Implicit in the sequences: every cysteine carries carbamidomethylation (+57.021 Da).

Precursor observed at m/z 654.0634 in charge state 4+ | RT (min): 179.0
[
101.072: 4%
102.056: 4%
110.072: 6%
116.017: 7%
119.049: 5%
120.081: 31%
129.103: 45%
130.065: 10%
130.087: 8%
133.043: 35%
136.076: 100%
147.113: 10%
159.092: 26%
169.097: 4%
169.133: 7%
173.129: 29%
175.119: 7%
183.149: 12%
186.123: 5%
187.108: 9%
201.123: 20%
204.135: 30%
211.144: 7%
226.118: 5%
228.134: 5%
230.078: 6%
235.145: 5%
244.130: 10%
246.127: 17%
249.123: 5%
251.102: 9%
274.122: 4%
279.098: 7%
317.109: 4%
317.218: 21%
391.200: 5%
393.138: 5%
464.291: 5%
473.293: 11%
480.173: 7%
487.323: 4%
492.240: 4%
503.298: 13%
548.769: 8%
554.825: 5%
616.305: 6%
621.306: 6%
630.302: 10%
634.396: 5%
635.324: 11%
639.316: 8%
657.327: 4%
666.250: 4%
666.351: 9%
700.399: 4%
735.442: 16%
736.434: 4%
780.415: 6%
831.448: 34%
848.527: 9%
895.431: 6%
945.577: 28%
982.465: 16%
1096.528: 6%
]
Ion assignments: 147.113 (y1 +K); 204.135 (y2 +G); 317.218 (y3 +L); 503.298 (y4 +W); 895.431 (y7 +DNY); 982.465 (y8 +S); 244.130 (b2 +KD); 492.240 (b4 +TF); 639.316 (b5 +F); 1096.528 (b9); 548.769 (b9^2); 630.302 (b10^2 +Y); 129.103 (y1-18); 130.087 (y1-17); 186.123 (y2-18); 187.108 (y2-17); 226.118 (b2-18); 621.306 (b5-18); 173.129 (internal IS-28); 201.123 (internal IS); 230.078 (internal DN); 246.127 (internal CI-28); 249.123 (internal TF); 251.102 (internal DY-28); 274.122 (internal CI); 279.098 (internal DY); 317.109 (internal SDN); 391.200 (internal FKD); 393.138 (internal DNY); 480.173 (internal SDNY); 120.081 (Imm-F); 133.043 (Imm-C(cam)); 136.076 (Imm-Y); 159.092 (Imm-W)
Assignment: KDTFFKDVDYVCISDNYWLGK - high
Elemental formula: C121H173N27O36S
Calculated monoisotopic mass: 2612.2257 Da
Precursor mass error: -0.5 ppm
Intensity explained: 68%
Protein: Cytosolic non-specific dipeptidase (CNDP2, Q96KP4)
Species: Homo sapiens

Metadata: In terms of species, the sample is from Homo sapiens. Recorded for this sample: material: peripheral blood mononuclear cells; treatment: untreated control; extract: cytoplasmic proteins; method: LC-MS/MS, Q Exactive. Proteolysis was carried out with trypsin. The experiment used HCD for fragmentation.